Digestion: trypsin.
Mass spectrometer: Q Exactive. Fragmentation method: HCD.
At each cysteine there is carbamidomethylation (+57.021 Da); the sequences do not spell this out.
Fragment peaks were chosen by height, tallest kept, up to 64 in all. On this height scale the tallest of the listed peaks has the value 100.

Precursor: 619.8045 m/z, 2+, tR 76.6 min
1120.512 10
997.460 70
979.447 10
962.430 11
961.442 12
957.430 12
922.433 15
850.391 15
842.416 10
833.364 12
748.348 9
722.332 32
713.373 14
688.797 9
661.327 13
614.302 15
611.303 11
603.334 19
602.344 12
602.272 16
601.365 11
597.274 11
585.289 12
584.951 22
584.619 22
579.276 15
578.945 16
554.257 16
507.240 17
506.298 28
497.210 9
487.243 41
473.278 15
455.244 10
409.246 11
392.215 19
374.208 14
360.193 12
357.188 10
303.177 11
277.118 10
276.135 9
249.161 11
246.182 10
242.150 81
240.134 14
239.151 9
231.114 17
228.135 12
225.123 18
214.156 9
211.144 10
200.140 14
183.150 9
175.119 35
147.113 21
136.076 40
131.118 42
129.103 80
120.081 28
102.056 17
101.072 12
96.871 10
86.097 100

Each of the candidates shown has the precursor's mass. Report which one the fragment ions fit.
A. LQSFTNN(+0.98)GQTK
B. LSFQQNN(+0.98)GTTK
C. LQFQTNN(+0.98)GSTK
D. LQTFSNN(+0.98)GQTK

C, sequence LQFQTNN(+0.98)GSTK. The b and y ion matches total 3 for A, 2 for B, 7 for C and 3 for D.

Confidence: near certain, 98%
Peaks accounted for:
- imm. L/I, 86.097
- b2+, 242.150
- y1-H2O+, 129.103
- y9+, 997.460
- y7+, 722.332
- imm. F, 120.081
- y1+, 147.113
- y4+, 392.215
- b2-NH3+, 225.123
- y5+, 507.240
- y10-H2O++, 554.257
- y8+, 850.391
- y8-NH3+, 833.364
- imm. Q, 101.072
- y9-H2O+, 979.447
- a2+, 214.156